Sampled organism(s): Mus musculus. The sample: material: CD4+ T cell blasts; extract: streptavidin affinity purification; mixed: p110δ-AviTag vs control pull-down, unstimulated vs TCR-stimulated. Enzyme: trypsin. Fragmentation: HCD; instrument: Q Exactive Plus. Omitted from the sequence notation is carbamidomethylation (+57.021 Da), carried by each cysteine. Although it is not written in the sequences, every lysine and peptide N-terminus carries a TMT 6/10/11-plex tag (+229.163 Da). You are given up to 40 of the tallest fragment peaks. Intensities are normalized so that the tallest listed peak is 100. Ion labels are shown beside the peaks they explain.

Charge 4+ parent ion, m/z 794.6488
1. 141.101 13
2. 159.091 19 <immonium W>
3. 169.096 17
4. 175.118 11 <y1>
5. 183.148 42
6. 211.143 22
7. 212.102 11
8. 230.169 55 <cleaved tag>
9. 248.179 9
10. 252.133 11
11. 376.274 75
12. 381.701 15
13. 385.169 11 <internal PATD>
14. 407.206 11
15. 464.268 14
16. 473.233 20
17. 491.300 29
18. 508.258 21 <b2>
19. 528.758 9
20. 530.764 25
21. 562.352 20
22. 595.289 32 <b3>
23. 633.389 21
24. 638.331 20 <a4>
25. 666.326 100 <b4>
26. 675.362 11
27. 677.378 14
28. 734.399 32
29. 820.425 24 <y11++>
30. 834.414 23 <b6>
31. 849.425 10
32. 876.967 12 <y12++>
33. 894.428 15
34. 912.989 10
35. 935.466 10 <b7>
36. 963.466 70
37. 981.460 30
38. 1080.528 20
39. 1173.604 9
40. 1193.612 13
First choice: YDSAPATDGSGTALGWTVAW(ox)KNNYR [20%]; YDSAPATDGSGTALGW(ox)TVAWKNNYR [20%]